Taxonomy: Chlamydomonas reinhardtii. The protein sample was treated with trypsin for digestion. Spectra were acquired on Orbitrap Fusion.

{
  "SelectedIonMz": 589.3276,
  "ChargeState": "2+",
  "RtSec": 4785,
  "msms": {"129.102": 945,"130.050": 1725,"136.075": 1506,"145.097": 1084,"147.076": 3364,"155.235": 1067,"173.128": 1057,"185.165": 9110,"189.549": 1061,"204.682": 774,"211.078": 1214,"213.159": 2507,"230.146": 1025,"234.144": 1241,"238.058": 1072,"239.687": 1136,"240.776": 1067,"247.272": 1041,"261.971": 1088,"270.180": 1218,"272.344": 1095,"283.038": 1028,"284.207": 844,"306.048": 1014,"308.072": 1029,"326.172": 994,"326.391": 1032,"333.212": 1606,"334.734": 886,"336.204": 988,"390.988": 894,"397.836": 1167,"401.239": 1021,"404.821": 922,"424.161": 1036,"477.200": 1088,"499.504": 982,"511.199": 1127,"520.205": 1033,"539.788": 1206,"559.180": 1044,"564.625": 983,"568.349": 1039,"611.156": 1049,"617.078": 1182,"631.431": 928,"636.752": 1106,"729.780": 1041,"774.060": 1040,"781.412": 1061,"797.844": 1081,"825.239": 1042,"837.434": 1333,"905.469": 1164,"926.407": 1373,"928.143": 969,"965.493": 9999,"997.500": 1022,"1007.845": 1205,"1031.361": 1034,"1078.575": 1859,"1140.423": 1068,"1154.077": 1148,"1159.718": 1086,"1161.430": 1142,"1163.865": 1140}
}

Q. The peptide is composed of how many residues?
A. Length: 11 residues.

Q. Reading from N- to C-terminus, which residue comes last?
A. K = lysine.

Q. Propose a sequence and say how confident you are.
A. VLGADEFIVSK
ID confidence: secure
Also possible: none found

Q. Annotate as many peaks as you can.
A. 234.144 y2+; 333.212 y3+; 837.434 y7+; 965.493 y9+; 1078.575 y10+; 539.788 y10++; 213.159 b2+; 270.180 b3+; 129.102 y1-H2O+; 185.165 a2+

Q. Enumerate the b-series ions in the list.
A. b2 and b3.

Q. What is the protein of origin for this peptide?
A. Enoyl reductase (ER) domain-containing protein (CHLRE_03g207800v5, A0A2K3DYW8), residues 290 to 300.